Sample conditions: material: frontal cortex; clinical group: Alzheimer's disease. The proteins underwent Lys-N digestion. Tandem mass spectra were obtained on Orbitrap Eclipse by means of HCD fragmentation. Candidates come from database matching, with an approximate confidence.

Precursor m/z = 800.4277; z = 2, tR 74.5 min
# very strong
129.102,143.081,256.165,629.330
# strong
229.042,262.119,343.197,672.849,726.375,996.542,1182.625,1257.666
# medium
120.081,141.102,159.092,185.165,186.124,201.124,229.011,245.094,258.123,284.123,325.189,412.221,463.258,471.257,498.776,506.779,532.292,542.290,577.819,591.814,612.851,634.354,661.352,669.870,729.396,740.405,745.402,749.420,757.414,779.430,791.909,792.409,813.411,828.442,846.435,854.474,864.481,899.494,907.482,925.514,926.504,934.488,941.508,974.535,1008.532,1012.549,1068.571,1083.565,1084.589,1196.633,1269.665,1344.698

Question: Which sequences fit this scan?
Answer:
1. [Carbamyl]-VLSPADKTNVKAAWG (confidence 90%)

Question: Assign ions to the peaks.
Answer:
  262.119 y2
  532.292 y5
  745.402 y7
  846.435 y8
  974.535 y9
  1257.666 y12
  629.330 y12++
  1344.698 y13
  672.849 y13++
  729.396 y14++
  143.081 b1
  256.165 b2
  343.197 b3
  1068.571 b10
  634.354 b12++
  669.870 b13++
  828.442 y8-H2O
  325.189 b3-H2O
  661.352 b13-NH3++
  791.909 precursor-NH3++
  201.124 internal-LS
  258.123 internal-AW
  284.123 internal-PAD
  412.221 internal-PADK
  159.092 immonium W
  792.409 precursor-NH3++ isotope

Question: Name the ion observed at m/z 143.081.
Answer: m/z 143.081 corresponds to b1, i.e. the first residue (V), charge 1+.

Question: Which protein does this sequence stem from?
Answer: Hemoglobin subunit alpha (HBA1, P69905), residues 2 to 16.